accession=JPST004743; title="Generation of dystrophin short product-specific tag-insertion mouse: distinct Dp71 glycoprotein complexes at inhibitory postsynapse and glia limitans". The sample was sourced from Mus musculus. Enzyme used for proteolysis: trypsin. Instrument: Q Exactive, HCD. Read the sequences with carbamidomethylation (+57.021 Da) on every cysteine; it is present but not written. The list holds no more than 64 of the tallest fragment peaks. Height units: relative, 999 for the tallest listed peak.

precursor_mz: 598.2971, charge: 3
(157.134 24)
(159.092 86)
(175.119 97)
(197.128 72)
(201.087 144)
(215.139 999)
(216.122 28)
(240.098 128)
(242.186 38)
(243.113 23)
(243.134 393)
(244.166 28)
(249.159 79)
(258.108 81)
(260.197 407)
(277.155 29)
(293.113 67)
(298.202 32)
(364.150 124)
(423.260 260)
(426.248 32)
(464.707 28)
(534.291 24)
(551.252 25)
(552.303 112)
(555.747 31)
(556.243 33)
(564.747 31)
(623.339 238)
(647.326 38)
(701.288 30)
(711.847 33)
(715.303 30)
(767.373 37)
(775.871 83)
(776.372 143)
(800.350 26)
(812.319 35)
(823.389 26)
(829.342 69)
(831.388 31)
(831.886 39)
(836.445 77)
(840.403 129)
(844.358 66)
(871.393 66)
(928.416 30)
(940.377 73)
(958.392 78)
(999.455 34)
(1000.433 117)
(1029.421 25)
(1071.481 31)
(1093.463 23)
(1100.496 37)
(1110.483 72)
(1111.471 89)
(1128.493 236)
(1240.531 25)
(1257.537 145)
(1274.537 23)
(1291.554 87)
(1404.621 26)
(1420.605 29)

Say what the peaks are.
y2+ +LK (260.20), y3+ +Y (423.26), y4+ +E (552.30), y5+ +A (623.34), y7+ +NV (836.45), y11++ (647.33), y12++ +E (711.85), y13++ +Q (775.87), y14++ +E (840.40), b2+ +IE (243.13), y2-H2O+ (242.19), y4-H2O+ (534.29), y14-H2O++ (831.39), y14-NH3++ (831.89), a2+ (215.14), int. EA (201.09), int. EQ-H2O (240.10), int. YL-CO (249.16), int. EQ (258.11), int. YL (277.16), int. EY (293.11), int. AEY (364.15), y13++ isotope (776.37)

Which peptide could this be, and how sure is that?
  IEQEARDDNVAEYLK: confident

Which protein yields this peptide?
Transmembrane and coiled-coil domains protein 2 (Tmcc2, Q80W04), residues 302 to 316.

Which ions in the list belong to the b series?
b2.

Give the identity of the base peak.
What appears at m/z 215.139 is a2+, namely the first 2 residues (IE), charge 1+, minus CO.

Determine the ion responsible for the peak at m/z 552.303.
You are looking at y4+ at m/z 552.303, which corresponds to the last 4 residues (EYLK), charge 1+.